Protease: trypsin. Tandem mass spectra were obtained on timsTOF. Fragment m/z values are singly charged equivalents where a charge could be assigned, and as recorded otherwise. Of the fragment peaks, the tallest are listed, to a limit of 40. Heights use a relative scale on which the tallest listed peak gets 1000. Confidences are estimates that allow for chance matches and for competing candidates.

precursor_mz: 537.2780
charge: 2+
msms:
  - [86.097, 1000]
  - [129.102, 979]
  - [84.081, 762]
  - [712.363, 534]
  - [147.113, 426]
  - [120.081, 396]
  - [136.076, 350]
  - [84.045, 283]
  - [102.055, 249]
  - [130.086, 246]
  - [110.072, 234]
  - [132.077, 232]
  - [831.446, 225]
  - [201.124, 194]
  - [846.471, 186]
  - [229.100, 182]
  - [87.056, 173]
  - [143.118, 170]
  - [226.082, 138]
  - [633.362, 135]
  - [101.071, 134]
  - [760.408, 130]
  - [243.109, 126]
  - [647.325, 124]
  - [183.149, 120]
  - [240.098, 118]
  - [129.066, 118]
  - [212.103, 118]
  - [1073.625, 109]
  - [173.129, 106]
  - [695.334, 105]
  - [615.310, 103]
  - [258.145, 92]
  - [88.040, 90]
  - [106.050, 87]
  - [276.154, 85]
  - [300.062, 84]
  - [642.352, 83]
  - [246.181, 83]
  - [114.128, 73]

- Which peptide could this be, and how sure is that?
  {"NQAIEELEK": "99%"}

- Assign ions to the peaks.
  147.113 is y1; 276.154 is y2; 647.325 is y5; 760.408 is y6; 831.446 is y7; 243.109 is b2; 129.102 is y1-H2O; 130.086 is y1-NH3; 258.145 is y2-H2O; 226.082 is b2-NH3; 87.056 is a1; 84.045 is immonium E-H2O; 84.081 is immonium K-NH3; 86.097 is immonium L/I; 101.071 is immonium Q; 102.055 is immonium E

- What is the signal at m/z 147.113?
  You are looking at y1 at m/z 147.113, which corresponds to the last residue (K), charge 1+.

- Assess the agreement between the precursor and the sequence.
  The m/z should be 537.2773 in theory, so the error is +1.3 ppm.